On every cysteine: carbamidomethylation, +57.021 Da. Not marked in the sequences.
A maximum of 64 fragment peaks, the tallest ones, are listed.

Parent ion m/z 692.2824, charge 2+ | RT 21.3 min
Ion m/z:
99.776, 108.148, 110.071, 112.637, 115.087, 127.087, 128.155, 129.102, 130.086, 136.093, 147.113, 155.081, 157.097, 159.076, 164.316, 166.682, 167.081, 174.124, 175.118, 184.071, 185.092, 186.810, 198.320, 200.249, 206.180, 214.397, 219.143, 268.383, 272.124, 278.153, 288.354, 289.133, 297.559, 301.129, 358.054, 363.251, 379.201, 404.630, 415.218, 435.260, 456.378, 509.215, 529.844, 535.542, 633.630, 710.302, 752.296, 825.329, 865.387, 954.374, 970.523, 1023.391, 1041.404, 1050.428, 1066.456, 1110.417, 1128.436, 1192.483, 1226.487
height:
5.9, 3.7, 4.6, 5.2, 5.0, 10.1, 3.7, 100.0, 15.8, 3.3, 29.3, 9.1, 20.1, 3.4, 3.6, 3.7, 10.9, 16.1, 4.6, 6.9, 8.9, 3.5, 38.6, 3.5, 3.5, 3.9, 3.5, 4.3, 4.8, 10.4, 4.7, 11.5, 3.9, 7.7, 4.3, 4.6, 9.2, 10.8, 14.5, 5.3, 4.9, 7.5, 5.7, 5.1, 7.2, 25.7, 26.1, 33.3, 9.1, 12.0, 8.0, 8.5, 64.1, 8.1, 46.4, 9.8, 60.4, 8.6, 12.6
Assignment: TGPSSEDTDDTMK (99%)
Elemental formula: C53H86N14O27S; Calculated mass: 1382.5508 Da; Precursor mass error: -0.4 ppm; Explained intensity: 49%; Cleavages seen: 9 of 12; Protein match: Putative synapsin (A0A3Q0KL50); Protein positions: 758-770; Residues the ladder does not order: T1-G2, T8-D10
Labelled peaks: 129.102 is y1-H2O, 130.086 is y1-NH3, 147.113 is y1, 159.076 is b2, 272.124 is PSS internal, 278.153 is y2, 379.201 is y3, 710.302 is y6, 825.329 is y7, 954.374 is y8, 1023.391 is y9-H2O, 1041.404 is y9, 1110.417 is y10-H2O, 1128.436 is y10

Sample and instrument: Sample source (organism): Schistosoma mansoni. Sample conditions: material: esophageal fragment; time: adult, 45 days after mouse infection. Proteins were digested with trypsin.